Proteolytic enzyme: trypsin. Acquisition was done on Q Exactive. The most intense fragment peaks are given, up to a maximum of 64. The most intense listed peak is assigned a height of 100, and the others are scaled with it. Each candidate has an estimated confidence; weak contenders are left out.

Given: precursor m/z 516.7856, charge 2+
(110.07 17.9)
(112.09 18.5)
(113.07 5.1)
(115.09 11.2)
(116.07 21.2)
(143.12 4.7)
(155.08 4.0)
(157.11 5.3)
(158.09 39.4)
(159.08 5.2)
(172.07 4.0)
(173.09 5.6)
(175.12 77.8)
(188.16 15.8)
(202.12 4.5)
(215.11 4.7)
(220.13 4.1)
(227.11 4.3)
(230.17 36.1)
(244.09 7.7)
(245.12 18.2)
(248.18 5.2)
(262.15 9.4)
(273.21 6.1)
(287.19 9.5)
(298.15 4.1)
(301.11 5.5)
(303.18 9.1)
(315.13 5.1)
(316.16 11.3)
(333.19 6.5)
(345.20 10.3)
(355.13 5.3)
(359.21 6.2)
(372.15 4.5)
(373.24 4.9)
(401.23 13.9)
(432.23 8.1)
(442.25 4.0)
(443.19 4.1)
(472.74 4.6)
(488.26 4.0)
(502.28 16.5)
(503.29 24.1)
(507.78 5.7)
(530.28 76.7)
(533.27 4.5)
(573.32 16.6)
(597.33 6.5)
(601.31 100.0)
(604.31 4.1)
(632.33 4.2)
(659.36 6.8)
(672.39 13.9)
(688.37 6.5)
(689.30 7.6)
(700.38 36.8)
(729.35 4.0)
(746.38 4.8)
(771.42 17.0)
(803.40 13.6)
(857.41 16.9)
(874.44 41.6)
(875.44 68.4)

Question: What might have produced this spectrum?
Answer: [TMT6plex]-GNEAVASR [almost certain, 99%]

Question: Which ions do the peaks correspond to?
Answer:
601.31: b4
175.12: y1
530.28: b3
158.09: y1-NH3
700.38: b5
230.17: whole tag
503.29: y5
112.09: Imm-R-NH3
245.12: y2-NH3
771.42: b6
573.32: a4
502.28: a3
401.23: b2
672.39: a5
316.16: y3-NH3
287.19: b1
262.15: y2
244.09: int. NE
333.19: y3
507.78: prec-H2O(2+)
157.11: y1-H2O
159.08: int. AS
315.13: int. NEA
373.24: a2
746.38: y7
632.33: y6
729.35: y7-NH3